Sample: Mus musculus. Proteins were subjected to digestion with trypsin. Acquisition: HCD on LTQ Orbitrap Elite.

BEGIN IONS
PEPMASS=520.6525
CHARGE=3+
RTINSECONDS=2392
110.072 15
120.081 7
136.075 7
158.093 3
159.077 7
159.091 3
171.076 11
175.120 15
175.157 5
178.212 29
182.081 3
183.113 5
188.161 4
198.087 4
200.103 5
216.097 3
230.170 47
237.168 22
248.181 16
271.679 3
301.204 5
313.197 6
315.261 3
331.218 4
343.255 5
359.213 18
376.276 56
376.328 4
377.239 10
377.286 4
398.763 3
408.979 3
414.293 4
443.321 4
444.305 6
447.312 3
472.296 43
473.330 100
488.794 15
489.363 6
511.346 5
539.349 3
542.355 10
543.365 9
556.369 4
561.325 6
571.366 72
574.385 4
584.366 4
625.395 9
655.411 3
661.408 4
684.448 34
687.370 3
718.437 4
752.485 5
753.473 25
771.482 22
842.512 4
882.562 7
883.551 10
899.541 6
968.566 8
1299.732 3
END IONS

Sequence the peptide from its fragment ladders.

A precursor at m/z 520.6525 with charge 3+ means a neutral mass of 1558.936 Da.

y ions read from the C-terminal end; the starting point is water plus a proton (19.018):
y1 376.276: +357.258 = K(+229.16)
y2 473.330: +97.054 = P
y4 661.408: +188.078 = tentatively G + M, or S + T, order unknown
y5 718.437: +57.029 = G
From the final y ion to the whole peptide (MH+): 841.51 = unidentified residues

b series, N-terminal end first, starting from the mass of a proton (1.007):
b1 359.213: +358.206 = E with the terminal +229.16
b2 472.296: +113.083 = L/I
b3 571.366: +99.070 = V
b4 684.448: +113.082 = L/I
b5 771.482: +87.034 = S
b6 842.512: +71.030 = A
b7 899.541: +57.029 = G

The steps fix (tmt)-ELVLSAG[188.078 Da]PK(tmt), where a mass stands for residues that they leave open. L = Leu or Ile.

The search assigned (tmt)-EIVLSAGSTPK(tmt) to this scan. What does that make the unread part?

The gap of 188.078 is ST, calculated 188.080.
Peptide mass: 1558.934 Da (calculated).

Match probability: 99%
Annotated peaks:
y1	376.276
y2	473.330
y2++	237.168
y4	661.408
y5	718.437
b1	359.213
b2	472.296
b3	571.366
b4	684.448
b5	771.482
b6	842.512
b7	899.541
y3-H2O	556.369
b5-H2O	753.473
b8-H2O	968.566
a1	331.218
a2	444.305
internal-SA	159.077
internal-SAG-H2O	198.087
internal-SAG	216.097
whole tag	230.170